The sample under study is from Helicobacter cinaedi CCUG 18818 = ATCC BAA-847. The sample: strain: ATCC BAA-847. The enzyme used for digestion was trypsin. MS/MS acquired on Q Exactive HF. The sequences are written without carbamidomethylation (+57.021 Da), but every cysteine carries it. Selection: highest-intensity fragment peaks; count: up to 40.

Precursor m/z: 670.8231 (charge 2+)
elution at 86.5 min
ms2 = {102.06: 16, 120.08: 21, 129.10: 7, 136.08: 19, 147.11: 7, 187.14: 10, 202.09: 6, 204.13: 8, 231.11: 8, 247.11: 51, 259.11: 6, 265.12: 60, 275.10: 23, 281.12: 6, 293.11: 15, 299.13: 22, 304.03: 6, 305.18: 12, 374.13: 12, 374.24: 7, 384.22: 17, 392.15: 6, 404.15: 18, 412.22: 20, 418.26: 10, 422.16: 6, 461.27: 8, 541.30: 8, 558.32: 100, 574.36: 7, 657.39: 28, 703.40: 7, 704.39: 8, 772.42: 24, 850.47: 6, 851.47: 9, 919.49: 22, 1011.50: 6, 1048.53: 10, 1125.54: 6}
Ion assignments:
m/z 102.06: a1+
m/z 120.08: immonium F
m/z 129.10: y1-H2O+
m/z 136.08: immonium Y
m/z 147.11: y1+
m/z 265.12: a2+
m/z 275.10: b2-H2O+
m/z 281.12: int. PSN-H2O
m/z 293.11: b2+
m/z 299.13: int. PSN
m/z 374.13: int. EFD-H2O
m/z 374.24: y3+
m/z 392.15: int. EFD
m/z 404.15: b3-H2O+
m/z 412.22: int. PSNI
m/z 422.16: b3+
m/z 461.27: y4+
m/z 541.30: y5-NH3+
m/z 558.32: y5+
m/z 657.39: y6+
m/z 772.42: y7+
m/z 919.49: y8+
m/z 1048.53: y9+
Likeliest peptide: EYEFDVPSNIK
Match confidence: 99%
Modifications: none
Monoisotopic mass: 1339.6296 Da
Intensity explained: 72%
Cleavages seen: 8 of 10
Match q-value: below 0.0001
Protein: Flagellar assembly factor FliW (fliW, A0ABN0BCH4)
Measured neutral mass: 1339.632 Da
Order not fixed by the main ion series: E1-Y2, N9-I10
Apparently also in the isolation window: LTNCFEGVLTGK/2 at m/z 669.84, with y2+ 204.13, y3+ 305.18, y4+ 418.26, y6+ 574.36, y7+ 703.40, y8+ 850.47